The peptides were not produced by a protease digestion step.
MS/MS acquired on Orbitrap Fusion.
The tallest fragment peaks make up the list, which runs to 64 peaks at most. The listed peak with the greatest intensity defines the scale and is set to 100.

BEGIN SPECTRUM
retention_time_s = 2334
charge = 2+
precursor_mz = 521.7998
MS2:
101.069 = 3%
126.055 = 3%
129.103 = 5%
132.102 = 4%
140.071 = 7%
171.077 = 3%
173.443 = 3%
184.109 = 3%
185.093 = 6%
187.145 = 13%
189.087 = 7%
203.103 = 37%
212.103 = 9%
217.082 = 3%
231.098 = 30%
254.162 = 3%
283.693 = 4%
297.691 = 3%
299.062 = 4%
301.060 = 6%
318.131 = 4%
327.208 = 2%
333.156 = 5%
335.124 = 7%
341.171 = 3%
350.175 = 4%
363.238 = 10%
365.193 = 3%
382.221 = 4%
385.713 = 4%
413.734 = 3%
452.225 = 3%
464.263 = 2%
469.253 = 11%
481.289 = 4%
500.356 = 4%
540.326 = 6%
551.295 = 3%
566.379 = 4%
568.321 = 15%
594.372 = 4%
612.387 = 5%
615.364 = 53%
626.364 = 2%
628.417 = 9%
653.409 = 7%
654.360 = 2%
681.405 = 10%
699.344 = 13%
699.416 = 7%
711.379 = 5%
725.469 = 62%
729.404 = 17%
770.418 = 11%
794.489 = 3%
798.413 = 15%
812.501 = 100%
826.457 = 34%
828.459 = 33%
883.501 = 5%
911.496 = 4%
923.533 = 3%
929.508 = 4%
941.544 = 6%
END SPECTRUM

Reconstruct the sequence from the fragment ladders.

The 2+ precursor ion, m/z 521.7998, has neutral mass 1041.585 Da.

y series, read from the C-terminus, beginning at water plus a proton (19.018):
y1 132.102: +113.084 = L/I
y? 500.356: +368.254 = a gap that this step does not resolve
y? 628.417: +128.061 = Q
y? 725.469: +97.052 = P
y? 812.501: +87.032 = S
y? 941.544: +129.043 = E
The gap from the last y ion to the whole peptide (MH+) is 101.05, which corresponds to T

b ladder, read from the N-terminal end, beginning with a proton (1.007):
b2 231.098: +230.091 = perhaps E + T, or M + V (order unknown)
b3 318.131: +87.033 = S
b? 699.344: +381.213 = a gap that this step does not resolve
b? 798.413: +99.069 = V
b? 911.496: +113.083 = L/I
From the end of the b ladder to the whole peptide (MH+, less water): 113.09 = L/I

Joining the ladders at b 699.344 and y 500.356: 156.10 = R

The spectrum matches TESPQRVII, whose calculated mass is 1041.582 Da. Note that the steps do not separate L from I.

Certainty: 99%
Fragment ions:
y1 +I: 132.102
y4 +RVI: 500.356
y5 +Q: 628.417
y6 +P: 725.469
y6 2+: 363.238
y7 +S: 812.501
y8 +E: 941.544
b2 +TE: 231.098
b3 +S: 318.131
b6 +PQR: 699.344
b6 2+: 350.175
b7 +V: 798.413
b8 +I: 911.496
y7-H2O: 794.489
y8-H2O: 923.533
b6-H2O 2+: 341.171
a2: 203.103
a7: 770.418
a8: 883.501
internal SP: 185.093
internal ES-CO: 189.087
internal ES: 217.082
internal PQR: 382.221
internal SPQR: 469.253
internal PQRV: 481.289
internal PQRVI: 594.372